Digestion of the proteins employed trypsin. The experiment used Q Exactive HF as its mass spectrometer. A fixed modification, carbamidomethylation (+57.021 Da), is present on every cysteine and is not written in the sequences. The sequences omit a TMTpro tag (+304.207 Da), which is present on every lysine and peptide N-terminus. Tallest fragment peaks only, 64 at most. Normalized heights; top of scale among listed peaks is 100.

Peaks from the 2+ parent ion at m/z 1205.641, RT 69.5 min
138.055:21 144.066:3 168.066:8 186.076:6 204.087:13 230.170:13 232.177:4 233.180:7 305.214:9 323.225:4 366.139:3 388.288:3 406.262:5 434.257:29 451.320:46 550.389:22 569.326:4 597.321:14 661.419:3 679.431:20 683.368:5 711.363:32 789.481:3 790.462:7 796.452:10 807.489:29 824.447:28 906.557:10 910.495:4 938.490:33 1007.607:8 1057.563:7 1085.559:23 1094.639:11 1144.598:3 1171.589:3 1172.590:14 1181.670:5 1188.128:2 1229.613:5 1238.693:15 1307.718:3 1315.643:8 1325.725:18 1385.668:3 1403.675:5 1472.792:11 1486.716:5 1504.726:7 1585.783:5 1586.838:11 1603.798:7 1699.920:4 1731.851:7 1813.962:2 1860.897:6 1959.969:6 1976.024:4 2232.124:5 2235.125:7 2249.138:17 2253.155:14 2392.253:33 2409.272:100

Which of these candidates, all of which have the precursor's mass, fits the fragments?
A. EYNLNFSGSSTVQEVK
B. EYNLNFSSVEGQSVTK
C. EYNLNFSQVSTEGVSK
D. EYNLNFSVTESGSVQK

A

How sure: 0.99
Labelled peaks:
  451.320 y1
  550.389 y2
  679.431 y3
  807.489 y4
  906.557 y5
  1007.607 y6
  1094.639 y7
  1181.670 y8
  1238.693 y9
  1325.725 y10
  1472.792 y11
  1586.838 y12
  1699.920 y13
  1813.962 y14
  434.257 b1
  597.321 b2
  711.363 b3
  824.447 b4
  938.490 b5
  1085.559 b6
  1172.590 b7
  1229.613 b8
  1403.675 b10
  1504.726 b11
  1603.798 b12
  1731.851 b13
  1860.897 b14
  1959.969 b15
  661.419 y3-H2O
  789.481 y4-H2O
  790.462 y4-NH3
  1307.718 y10-H2O
  1385.668 b10-H2O
  1486.716 b11-H2O
  1585.783 b12-H2O
  406.262 a1
  569.326 a2
  683.368 a3
  796.452 a4
  910.495 a5
  1057.563 a6
  1144.598 a7
  305.214 whole tag